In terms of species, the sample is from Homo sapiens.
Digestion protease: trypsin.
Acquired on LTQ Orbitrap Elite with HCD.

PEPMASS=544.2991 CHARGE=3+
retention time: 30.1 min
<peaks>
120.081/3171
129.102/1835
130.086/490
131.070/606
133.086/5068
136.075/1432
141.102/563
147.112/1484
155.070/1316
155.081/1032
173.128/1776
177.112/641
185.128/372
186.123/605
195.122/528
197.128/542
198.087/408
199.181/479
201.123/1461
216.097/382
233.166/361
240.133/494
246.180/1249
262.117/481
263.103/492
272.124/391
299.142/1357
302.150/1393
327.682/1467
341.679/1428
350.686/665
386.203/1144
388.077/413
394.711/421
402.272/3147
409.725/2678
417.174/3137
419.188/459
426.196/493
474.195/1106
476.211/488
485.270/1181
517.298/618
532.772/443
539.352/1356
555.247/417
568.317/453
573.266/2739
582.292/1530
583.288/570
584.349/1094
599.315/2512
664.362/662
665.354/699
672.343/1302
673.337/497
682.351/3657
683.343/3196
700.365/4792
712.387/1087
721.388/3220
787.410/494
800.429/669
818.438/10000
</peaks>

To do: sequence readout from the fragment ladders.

Precursor: m/z 544.2991; charge: 3+; neutral mass: 1629.875 Da.

For the y series, read from the C-terminus and start from water plus a proton (19.018):
y1 147.112: +128.094 = K
y2 246.180: +99.068 = V
y(n) 402.272: +156.092 = tentatively R, or G + V, order unknown
y(n) 517.298: +115.026 = D
y(n) 664.362: +147.064 = F
y(n) 721.388: +57.026 = G
y(n) 818.438: +97.050 = P
Mass difference, last y ion to MH+: 812.44 = residues left unassigned

b series, N-terminal end first, starting from the mass of a proton (1.007):
b1 186.123: +185.116 = K with the terminal +57.02
b3 386.203: +200.080 = tentatively A + E, order unknown
b4 485.270: +99.067 = V
b5 599.315: +114.045 = N
b6 700.365: +101.050 = T

Between the cleavages of b 700.365 and y 818.438, by the precursor mass: 113.09 = L/I

The steps fix [+57.0215]-K(200.080 Da)VNTLPGFD(156.092 Da)VK, where a mass stands for residues that they leave open. L = Leu or Ile.

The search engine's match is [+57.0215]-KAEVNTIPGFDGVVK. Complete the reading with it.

AE weighs 200.080, for the gap of 200.080.
GV weighs 156.090, for the gap of 156.092.
Its calculated mass is 1629.873 Da, and the precursor gives 1629.875.

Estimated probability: 90%
Peak assignments: 120.08: b2-H2O^2+; 129.10: y1-H2O; 130.09: y1-NH3; 147.11: y1; 155.08: int. PG; 173.13: y3^2+; 186.12: b1; 198.09: int. NT-H2O; 216.10: int. NT; 240.13: b2-NH3; 246.18: y2; 263.10: int. FD; 272.12: int. DGV; 302.15: int. PGF; 341.68: b6-H2O^2+; 350.69: b6^2+; 386.20: b3; 402.27: y4; 409.73: y8^2+; 417.17: int. PGFD; 474.20: int. PGFDG; 485.27: b4; 517.30: y5; 573.27: int. PGFDGV; 582.29: b5-NH3; 599.32: b5; 664.36: y6; 682.35: b6-H2O; 683.34: b6-NH3; 700.37: b6; 721.39: y7; 800.43: y8-H2O; 818.44: y8